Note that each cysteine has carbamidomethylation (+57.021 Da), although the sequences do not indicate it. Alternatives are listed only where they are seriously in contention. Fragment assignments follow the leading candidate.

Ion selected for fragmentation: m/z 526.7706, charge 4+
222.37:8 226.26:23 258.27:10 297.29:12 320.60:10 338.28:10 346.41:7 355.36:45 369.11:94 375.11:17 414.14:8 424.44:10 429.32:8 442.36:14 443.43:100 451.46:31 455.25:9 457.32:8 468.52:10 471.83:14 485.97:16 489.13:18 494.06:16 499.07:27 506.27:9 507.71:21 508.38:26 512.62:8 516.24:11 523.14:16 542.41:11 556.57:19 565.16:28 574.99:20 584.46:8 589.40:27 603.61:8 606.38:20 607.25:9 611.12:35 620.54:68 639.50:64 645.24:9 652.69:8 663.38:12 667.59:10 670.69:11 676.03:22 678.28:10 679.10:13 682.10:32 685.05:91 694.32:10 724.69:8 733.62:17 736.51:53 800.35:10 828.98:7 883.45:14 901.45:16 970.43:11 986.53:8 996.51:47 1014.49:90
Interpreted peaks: [(346.41, "y3 +AQK"), (443.43, "y4 +P"), (222.37, "y4++"), (542.41, "y5 +V"), (639.50, "y6 +P"), (736.51, "y7 +P"), (369.11, "y7++"), (516.24, "b5"), (663.38, "b6 +F"), (800.35, "b7 +H"), (901.45, "b8 +T"), (451.46, "b8++"), (1014.49, "b9 +I"), (507.71, "b9++"), (556.57, "b10++ +P"), (620.54, "b11++ +Q"), (414.14, "b11+++"), (685.05, "b12++ +E"), (457.32, "b12+++"), (733.62, "b13++ +P"), (883.45, "b8-H2O"), (676.03, "b12-H2O++")]
Peptide call: ASGHYFHTIPQEPPVPAQK - confident
Modified residues: none
Precursor mass error: -0.2 ppm
Species: Pogona vitticeps
Order not fixed by the main ion series: A1-Y5, A17-K19

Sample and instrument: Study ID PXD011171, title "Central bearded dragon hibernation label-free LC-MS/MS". Sample origin: Pogona vitticeps. The digestion used trypsin. Measurements were performed with Orbitrap Fusion Lumos as the instrument. Fragment tolerance: 0.5 m/z.